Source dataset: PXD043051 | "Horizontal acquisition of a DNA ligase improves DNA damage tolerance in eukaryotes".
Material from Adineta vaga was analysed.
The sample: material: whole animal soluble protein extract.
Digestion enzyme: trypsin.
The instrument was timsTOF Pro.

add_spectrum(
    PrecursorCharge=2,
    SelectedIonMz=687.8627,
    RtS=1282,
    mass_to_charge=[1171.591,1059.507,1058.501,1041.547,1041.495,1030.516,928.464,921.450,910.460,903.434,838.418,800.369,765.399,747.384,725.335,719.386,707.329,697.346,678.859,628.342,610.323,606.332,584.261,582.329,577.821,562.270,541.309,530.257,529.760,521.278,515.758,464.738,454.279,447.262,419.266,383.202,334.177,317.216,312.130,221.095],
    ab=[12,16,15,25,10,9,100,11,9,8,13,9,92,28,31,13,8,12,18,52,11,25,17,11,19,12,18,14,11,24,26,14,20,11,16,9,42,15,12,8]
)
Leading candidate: YGLIYHSSHIGK - near certain
Mods: none; Formula: C64H95N17O17; Theoretical neutral mass: 1373.7092 Da; Mass error: +1.2 ppm; Explained intensity: 83%; Bonds covered: 10 of 11; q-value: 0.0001; Precursor neutral mass: 1373.711 Da; Order taken from the database: G11-K12
Matched peaks: b2 (221.095); internal HSS (312.130); y3 (317.216); b3 (334.177); y7^2 (383.202); a4 (419.266); b4 (447.262); y4 (454.279); y8^2 (464.738); y9^2 (521.278); b9^2 (529.760); b9^2 13C (530.257); y5 (541.309); y10^2 (577.821); a5 (582.329); y11^2 (606.332); b5 (610.323); y6 (628.342); p-18^2 (678.859); a6 (719.386); b6 (747.384); y7 (765.399); b8-18 (903.434); y8-18 (910.460); b8 (921.450); y8 (928.464); a9 (1030.516); y9 (1041.547); b9 (1058.501); b9 13C (1059.507); b10 (1171.591)